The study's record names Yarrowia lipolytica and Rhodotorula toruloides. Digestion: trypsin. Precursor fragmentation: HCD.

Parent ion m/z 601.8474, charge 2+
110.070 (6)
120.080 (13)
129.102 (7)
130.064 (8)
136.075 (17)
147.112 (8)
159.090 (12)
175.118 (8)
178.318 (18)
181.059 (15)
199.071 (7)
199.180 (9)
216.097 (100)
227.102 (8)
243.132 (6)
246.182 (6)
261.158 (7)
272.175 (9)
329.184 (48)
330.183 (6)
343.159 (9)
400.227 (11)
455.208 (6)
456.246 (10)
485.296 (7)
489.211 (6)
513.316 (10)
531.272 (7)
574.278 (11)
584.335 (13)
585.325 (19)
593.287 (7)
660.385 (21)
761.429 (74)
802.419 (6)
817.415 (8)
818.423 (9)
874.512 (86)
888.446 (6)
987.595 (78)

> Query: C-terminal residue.
R = arginine.

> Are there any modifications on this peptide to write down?
None to report.

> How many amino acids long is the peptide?
11 residues.

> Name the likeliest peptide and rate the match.
SQILTFLAGPR - 99%

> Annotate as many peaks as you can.
120.080 immonium F; 175.118 y(1); 199.071 b(2)-NH3; 216.097 b(2); 261.158 internal FL; 272.175 y(2); 329.184 b(3); 400.227 y(4); 485.296 y(9)-H2O^2; 513.316 y(5); 660.385 y(6); 761.429 y(7); 874.512 b(8); 987.595 y(9)

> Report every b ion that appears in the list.
b2, b3 and b8.

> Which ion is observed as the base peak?
For m/z 216.097, the assignment is b(2): the first 2 residues (SQ), charge 1+.